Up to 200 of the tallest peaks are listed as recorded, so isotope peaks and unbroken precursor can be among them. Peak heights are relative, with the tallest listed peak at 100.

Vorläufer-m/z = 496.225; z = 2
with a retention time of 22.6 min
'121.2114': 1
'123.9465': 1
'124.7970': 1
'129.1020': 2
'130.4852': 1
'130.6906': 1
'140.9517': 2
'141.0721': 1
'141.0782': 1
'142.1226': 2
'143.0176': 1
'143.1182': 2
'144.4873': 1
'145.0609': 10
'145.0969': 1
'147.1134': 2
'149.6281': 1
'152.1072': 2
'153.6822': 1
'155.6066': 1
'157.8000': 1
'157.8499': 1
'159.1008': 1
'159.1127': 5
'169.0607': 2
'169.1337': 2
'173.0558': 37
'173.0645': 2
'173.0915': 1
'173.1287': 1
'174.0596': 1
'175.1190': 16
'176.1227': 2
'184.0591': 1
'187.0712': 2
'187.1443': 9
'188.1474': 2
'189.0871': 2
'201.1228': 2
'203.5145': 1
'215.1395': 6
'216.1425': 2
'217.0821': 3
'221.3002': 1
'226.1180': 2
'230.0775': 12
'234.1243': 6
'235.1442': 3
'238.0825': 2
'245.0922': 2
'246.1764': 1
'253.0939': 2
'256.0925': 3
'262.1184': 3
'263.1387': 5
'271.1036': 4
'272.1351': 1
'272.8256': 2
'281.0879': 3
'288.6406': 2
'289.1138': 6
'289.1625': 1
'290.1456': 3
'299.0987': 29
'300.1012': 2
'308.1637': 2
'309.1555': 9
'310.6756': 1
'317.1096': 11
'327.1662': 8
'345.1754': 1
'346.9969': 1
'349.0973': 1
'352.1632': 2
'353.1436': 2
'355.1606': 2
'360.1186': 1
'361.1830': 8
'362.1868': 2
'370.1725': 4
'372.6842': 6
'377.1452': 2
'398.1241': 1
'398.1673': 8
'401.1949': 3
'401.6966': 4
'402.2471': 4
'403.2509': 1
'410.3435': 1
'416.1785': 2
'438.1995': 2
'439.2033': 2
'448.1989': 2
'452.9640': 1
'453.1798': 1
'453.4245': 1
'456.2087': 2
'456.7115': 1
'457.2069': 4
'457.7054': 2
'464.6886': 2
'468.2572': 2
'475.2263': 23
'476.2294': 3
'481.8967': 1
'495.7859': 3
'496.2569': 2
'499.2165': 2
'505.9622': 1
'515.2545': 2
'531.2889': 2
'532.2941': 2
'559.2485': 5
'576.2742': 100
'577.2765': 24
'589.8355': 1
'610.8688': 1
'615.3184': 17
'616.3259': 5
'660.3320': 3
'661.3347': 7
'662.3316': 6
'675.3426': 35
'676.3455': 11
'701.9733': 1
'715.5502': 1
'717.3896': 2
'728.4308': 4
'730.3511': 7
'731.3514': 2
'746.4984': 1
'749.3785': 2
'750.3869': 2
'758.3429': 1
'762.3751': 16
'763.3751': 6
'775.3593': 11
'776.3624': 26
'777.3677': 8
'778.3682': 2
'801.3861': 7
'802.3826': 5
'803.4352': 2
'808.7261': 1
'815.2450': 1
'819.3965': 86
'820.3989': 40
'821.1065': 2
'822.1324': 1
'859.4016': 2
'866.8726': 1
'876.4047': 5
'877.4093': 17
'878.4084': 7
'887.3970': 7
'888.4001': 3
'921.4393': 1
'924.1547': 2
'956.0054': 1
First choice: (carb)-EGSVTNADR - probable
Mods: carbamylation on the N-terminus; Theoretical neutral mass: 990.4367 Da; Matched intensity: 60%; Cleavages seen: 8 of 8; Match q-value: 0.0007; Source protein: Formate dehydrogenase, major subunit (fdnG, A0A916KLL6); Protein's organism: Dehalococcoides mccartyi; Precursor neutral mass: 990.435 Da
Fragment assignments:
m/z 175.1190: y1
m/z 290.1456: y2
m/z 361.1830: y3
m/z 475.2263: y4
m/z 576.2742: y5
m/z 288.6406: y5++
m/z 675.3426: y6
m/z 762.3751: y7
m/z 819.3965: y8
m/z 173.0558: b1
m/z 230.0775: b2
m/z 317.1096: b3
m/z 416.1785: b4
m/z 272.1351: y2-H2O
m/z 559.2485: y5-NH3
m/z 372.6842: y7-H2O++
m/z 801.3861: y8-H2O
m/z 401.1949: y8-H2O++
m/z 299.0987: b3-H2O
m/z 398.1673: b4-H2O
m/z 499.2165: b5-H2O
m/z 145.0609: a1
m/z 289.1138: a3
m/z 173.1287: internal VT-CO
m/z 187.0712: internal AD
m/z 201.1228: internal VT
m/z 345.1754: internal GSVT
m/z 176.1227: y1 isotope
m/z 300.1012: b3-H2O isotope
m/z 362.1868: y3 isotope
m/z 476.2294: y4 isotope
m/z 577.2765: y5 isotope
m/z 676.3455: y6 isotope
m/z 763.3751: y7 isotope
m/z 802.3826: y8-H2O isotope
m/z 820.3989: y8 isotope

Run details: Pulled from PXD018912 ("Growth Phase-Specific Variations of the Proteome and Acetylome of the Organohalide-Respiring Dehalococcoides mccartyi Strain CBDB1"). The sample originates from Dehalococcoides mccartyi CBDB1. The study examines how the proteome and the lysine acetylome of the organohalide-respiring bacterium Dehalococcoides mccartyi strain CBDB1 change across growth phases when it grows on 1,2,3-trichlorobenzene. Triplicate cultures were harvested in exponential and stationary phase. A second experiment also covered the inoculum and a control culture without electron acceptor, alongside transcript quantification of reductive dehalogenase genes. Recorded for this sample: strain: CBDB1; material: cells; medium: carbonate-buffered synthetic medium with acetate, hydrogen and 1,2,3-trichlorobenzene. Enzyme used for proteolysis: trypsin.